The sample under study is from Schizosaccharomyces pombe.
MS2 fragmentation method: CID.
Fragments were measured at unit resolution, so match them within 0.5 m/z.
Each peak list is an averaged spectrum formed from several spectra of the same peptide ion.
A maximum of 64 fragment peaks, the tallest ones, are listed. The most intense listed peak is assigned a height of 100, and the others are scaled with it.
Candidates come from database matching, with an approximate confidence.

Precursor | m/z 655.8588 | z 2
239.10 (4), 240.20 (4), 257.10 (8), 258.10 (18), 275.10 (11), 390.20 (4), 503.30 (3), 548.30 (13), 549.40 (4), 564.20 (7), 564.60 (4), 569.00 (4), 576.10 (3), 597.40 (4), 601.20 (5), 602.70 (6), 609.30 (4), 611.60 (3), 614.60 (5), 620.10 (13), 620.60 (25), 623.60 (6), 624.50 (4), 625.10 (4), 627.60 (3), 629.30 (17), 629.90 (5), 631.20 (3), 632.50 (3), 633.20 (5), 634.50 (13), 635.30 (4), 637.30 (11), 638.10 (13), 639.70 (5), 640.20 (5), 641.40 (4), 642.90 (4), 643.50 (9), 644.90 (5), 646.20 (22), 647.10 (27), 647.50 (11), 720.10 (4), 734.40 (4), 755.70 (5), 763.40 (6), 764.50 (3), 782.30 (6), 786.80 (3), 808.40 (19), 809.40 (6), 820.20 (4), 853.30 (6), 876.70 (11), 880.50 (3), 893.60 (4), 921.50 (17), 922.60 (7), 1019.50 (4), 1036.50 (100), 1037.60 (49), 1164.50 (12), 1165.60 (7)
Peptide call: RVYELFLDQK
Confidence in the match: very high
Close rivals: none
PTMs: none | Monoisotopic mass: 1309.7030 Da | Explained intensity: 52% | Bond coverage: 5 of 9 | From protein: RuvB-like helicase 2 (rvb2, O94692) | Residues: 422-431 | Organism: Schizosaccharomyces pombe | Order not fixed by the main ion series: R1-E4, L5-F6
Interpreted peaks: 239.10 b2-NH3, 257.10 y2-H2O, 258.10 y2-NH3, 275.10 y2, 390.20 y3, 503.30 y4, 548.30 b4, 549.40 b4 isotope, 647.10 precursor-H2O++, 763.40 y6, 764.50 y6 isotope, 808.40 b6, 809.40 b6 isotope, 921.50 b7, 922.60 b7 isotope, 1019.50 b8-NH3, 1036.50 b8, 1037.60 b8 isotope, 1164.50 b9, 1165.60 b9 isotope